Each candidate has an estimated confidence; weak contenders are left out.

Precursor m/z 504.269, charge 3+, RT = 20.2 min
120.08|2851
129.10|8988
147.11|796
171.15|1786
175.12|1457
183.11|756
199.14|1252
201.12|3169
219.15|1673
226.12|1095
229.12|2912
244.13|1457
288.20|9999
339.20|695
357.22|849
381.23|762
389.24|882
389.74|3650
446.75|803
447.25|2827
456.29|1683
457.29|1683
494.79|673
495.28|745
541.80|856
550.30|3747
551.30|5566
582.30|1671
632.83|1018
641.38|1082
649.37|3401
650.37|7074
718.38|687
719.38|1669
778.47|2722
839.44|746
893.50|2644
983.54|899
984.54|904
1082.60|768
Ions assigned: [(120.08, "imm(F)"), (129.10, "y(1)-H2O"), (147.11, "y(1)"), (219.15, "a(2)"), (582.30, "y(9) 2+"), (632.83, "y(10) 2+")]
Shortlist:
1. FVTPELKEYEQK (strong, 90%)
Cleavages seen: 3 of 11 | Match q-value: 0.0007 | Protein match: DNA mismatch repair protein MutS (mutS, A0A8S0WGJ1) | Location: 489-500 | Precursor neutral mass: 1509.785 Da | Order not shown by the fragments: F1-V2, P4-Q11

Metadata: The origin of the sample is Acididesulfobacillus acetoxydans. Conditions of this sample: strain: DSM 29876; material: cells; medium: anoxic basal medium with glycerol and yeast extract; time: mid-exponential phase; treatment: nitrate as electron acceptor (20 mM nitrate). Enzymatic digestion was performed using trypsin. Recorded with HCD fragmentation (instrument: Orbitrap Exploris 480).